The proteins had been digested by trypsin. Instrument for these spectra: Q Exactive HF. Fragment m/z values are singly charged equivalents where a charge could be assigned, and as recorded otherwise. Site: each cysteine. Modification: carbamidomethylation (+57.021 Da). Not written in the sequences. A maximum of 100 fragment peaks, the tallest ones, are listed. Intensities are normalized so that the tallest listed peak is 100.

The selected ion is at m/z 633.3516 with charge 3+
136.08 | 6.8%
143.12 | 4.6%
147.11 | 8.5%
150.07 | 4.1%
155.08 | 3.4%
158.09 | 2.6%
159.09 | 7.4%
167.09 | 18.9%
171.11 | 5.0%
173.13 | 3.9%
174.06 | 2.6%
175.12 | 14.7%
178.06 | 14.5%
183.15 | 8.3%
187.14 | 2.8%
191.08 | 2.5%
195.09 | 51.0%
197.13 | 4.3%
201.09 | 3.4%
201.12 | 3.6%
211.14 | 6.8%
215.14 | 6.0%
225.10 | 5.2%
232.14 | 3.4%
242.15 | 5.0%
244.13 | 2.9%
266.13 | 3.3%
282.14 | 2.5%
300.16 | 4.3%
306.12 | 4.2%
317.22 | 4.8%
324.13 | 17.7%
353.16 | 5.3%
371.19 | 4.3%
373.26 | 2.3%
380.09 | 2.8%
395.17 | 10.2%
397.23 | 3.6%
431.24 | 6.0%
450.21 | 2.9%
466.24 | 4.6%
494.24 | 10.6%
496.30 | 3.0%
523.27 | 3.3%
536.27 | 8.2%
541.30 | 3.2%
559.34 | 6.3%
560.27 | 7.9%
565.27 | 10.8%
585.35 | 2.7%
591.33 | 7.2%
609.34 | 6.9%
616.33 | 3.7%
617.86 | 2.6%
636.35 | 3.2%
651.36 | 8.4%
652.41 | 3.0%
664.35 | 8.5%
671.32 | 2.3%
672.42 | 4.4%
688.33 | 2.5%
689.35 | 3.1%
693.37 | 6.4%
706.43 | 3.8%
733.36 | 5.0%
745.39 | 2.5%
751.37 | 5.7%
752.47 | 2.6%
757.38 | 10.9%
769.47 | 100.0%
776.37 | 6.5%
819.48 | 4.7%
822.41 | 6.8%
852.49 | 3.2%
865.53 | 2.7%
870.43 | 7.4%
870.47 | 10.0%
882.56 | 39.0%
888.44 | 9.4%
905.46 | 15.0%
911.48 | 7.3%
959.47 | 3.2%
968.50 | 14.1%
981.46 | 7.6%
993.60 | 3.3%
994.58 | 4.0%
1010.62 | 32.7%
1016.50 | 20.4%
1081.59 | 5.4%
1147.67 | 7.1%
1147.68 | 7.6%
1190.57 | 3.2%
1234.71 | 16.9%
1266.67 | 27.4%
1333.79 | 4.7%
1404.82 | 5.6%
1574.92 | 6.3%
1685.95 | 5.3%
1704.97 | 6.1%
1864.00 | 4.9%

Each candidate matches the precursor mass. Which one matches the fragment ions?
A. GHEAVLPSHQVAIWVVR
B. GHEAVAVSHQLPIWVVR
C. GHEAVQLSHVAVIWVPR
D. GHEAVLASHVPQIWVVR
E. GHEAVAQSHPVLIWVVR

Best fit: B
The counts of b and y ions that match are 11 for A, 23 for B, 11 for C, 11 for D and 13 for E.

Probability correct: 99%
Labelled peaks:
- y1, 175.12
- y3, 373.26
- y4, 559.34
- y5, 672.42
- y6, 769.47
- y7, 882.56
- y8, 1010.62
- y9, 1147.67
- y10, 1234.71
- y10++, 617.86
- y11, 1333.79
- y12, 1404.82
- y14, 1574.92
- y15++, 852.49
- b2, 195.09
- b3, 324.13
- b4, 395.17
- b5, 494.24
- b6, 565.27
- b7, 664.35
- b8, 751.37
- b9, 888.44
- b10, 1016.50
- y1-NH3, 158.09
- y7-NH3, 865.53
- y8-NH3, 993.60
- y10-NH3++, 609.34
- y15-H2O, 1685.95
- b3-H2O, 306.12
- b8-H2O, 733.36
- b9-H2O, 870.43
- a2, 167.09
- a5, 466.24
- a7, 636.35
- internal AV-CO, 143.12
- internal AV, 171.11
- internal LP-CO, 183.15
- internal EA, 201.09
- internal LP, 211.14
- internal SH, 225.10
- internal QL, 242.15
- internal HQ, 266.13
- internal EAV-H2O, 282.14
- internal EAV, 300.16
- internal SHQ, 353.16
- internal EAVA, 371.19
- internal PIW, 397.23
- immonium W, 159.09